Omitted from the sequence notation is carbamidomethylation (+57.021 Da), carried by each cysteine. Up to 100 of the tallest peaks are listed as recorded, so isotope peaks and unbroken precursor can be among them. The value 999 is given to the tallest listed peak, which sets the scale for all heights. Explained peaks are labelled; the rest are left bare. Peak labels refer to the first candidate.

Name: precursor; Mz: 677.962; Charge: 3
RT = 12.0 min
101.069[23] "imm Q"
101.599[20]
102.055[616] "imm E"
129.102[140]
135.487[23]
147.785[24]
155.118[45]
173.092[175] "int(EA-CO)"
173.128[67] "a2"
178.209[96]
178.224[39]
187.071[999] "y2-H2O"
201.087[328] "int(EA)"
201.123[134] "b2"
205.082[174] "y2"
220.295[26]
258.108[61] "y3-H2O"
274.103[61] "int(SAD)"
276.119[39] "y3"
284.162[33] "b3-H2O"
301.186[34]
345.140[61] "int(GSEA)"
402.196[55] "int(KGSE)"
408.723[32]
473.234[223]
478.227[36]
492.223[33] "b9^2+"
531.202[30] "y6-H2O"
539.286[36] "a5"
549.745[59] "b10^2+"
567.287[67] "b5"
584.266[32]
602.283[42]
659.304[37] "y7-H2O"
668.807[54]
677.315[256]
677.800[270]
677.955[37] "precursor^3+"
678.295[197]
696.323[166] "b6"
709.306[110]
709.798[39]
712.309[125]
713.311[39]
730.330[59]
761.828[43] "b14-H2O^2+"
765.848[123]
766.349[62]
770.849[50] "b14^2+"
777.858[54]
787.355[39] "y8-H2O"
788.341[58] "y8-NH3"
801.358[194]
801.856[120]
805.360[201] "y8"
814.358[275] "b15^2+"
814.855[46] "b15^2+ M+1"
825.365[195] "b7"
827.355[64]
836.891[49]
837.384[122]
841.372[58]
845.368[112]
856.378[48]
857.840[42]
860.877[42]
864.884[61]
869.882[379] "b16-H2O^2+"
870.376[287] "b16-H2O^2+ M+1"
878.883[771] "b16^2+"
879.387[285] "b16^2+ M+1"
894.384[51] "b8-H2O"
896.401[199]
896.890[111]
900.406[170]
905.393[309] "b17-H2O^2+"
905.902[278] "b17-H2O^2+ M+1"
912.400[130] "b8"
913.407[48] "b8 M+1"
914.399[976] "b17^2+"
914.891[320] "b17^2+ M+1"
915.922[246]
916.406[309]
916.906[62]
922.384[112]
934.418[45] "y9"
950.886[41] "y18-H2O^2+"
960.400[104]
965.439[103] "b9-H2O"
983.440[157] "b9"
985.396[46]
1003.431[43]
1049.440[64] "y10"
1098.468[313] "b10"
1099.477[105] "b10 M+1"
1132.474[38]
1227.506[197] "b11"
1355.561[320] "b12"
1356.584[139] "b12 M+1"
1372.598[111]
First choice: LSTQHEESADEQKGSEAEG (99%)
PTMs: none | Monoisotopic mass: 2030.8665 Da | Share of listed intensity explained: 67% | Cleavages seen: 13 of 18 | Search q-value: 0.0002 | Measured neutral mass: 2030.864 Da | Cleavage: one end was not made by the enzyme | Order not shown by the fragments: L1-S2, T3-H5, K13-G14, E18-G19

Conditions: Sample details: run type: standard; material: synthetic tryptic peptide pool. MS/MS on Orbitrap Fusion ETD, fragmentation by HCD. Source: synthetic peptides.